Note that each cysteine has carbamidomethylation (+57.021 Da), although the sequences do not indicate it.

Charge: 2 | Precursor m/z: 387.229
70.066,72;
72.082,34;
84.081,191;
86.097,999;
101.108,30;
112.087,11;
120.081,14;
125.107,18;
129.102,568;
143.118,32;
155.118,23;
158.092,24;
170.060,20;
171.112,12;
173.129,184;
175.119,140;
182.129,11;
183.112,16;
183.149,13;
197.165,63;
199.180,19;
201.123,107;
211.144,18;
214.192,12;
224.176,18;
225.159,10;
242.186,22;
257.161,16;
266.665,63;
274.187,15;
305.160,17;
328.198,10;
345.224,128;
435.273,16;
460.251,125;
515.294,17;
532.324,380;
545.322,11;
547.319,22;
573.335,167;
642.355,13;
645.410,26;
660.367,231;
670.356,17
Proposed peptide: LSLDAVR (prob. 0.99)
PTMs: none | Share of listed intensity explained: 57% | Measured neutral mass: 772.443 Da | Order not shown by the fragments: none
Identified fragments: 72.08 V immonium, 86.10 L/I immonium, 112.09 R-NH3 immonium, 143.12 int. AV-CO, 158.09 y1-NH3, 171.11 int. AV, 173.13 a2, 175.12 y1, 183.11 b2-H2O, 201.12 b2, 257.16 y2-NH3, 274.19 y2, 328.20 y3-NH3, 345.22 y3, 460.25 y4, 573.34 y5, 642.36 y6-H2O, 660.37 y6

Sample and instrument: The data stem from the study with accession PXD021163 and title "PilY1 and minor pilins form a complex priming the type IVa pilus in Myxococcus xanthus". The biological source of the sample is Myxococcus xanthus DK 1622. Conditions of this sample: strain: DK1622 derivative. Digest: trypsin. Data acquired on Q Exactive.